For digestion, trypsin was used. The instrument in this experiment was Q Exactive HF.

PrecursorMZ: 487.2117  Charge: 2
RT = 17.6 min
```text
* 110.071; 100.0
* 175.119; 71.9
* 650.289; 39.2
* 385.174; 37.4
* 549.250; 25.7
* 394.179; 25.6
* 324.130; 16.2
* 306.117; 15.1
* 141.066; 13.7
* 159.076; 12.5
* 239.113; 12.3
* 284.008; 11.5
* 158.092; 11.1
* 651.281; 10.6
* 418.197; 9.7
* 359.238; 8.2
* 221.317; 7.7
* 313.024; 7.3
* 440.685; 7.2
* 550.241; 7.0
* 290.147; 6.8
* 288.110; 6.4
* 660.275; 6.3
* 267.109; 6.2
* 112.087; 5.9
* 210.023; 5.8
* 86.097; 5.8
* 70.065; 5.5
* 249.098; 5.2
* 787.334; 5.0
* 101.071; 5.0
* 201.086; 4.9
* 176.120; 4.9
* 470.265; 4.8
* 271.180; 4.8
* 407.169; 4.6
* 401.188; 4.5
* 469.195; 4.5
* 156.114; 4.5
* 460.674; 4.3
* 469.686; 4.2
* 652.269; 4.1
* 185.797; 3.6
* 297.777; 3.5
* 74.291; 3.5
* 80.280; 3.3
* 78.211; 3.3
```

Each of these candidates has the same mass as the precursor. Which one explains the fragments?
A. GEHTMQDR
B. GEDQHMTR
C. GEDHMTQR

Select A (GEHTMQDR). b and y ions matched: 7 for A, 2 for B and 2 for C.

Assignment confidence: near certain
Fragment matches:
101.071	imm. Q
110.071	imm. H
112.087	imm. R-17
158.092	y1-17
159.076	a2
175.119	y1
239.113	int HT
249.098	int EH-18
267.109	int EH
290.147	y2
306.117	b3-18
324.130	b3
385.174	y6-18(2+)
394.179	y6(2+)
407.169	b4-18
418.197	y3
549.250	y4
650.289	y5